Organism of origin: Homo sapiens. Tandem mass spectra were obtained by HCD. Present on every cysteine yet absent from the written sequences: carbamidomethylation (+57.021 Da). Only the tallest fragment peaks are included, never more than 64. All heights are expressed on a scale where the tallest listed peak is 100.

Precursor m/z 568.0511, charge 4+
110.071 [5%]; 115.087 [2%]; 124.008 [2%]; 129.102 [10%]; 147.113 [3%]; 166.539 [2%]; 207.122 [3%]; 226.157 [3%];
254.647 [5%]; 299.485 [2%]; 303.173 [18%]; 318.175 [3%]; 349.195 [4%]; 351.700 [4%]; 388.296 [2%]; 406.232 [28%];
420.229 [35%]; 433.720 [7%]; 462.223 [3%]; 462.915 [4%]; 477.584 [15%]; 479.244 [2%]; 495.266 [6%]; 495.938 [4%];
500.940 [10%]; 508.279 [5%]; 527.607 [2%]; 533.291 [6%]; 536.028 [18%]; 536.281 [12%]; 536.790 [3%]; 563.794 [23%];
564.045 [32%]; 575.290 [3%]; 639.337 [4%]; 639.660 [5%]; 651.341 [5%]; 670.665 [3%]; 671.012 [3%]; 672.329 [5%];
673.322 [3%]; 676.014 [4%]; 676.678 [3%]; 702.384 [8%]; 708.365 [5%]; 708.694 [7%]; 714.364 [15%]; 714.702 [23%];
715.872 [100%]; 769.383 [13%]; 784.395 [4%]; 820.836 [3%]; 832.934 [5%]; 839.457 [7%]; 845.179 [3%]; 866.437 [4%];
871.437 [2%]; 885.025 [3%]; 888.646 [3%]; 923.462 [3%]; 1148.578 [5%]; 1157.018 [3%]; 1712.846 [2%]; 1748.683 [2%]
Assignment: KPQGPPPHPGKPQGPPPQEGNK (0.99)
Molecular formula: C101H157N31O29; Theoretical neutral mass: 2268.1763 Da; Mass error: -0.5 ppm; Intensity explained: 78%; Bonds covered: 14 of 21; Observed mass: 2268.175 Da; Order not fixed by the main ion series: G4-P5, P9-K11, P12-Q13, P17-E19, G20-N21
Annotation: 110.07: immonium H; 129.10: y1-H2O; 147.11: y1; 226.16: b2; 254.65: b5++; 303.17: b6++; 318.18: y3; 351.70: b7++; 420.23: b8++; 433.72: y8++; 477.58: y14+++; 500.94: b15+++; 508.28: b5; 533.29: b16+++; 536.03: y21++++; 536.28: y21++++ 13C; 563.79: precursor-NH3++++; 564.05: precursor-NH3++++ 13C; 639.34: y19+++; 651.34: b19+++; 672.33: y6; 702.38: b7; 708.37: b21+++; 708.69: b21+++ 13C; 714.36: y21+++; 714.70: y21+++ 13C; 715.87: y14++; 769.38: y7; 784.40: y15++; 832.93: y16++; 839.46: b8; 866.44: y8; 923.46: y9; 1148.58: y11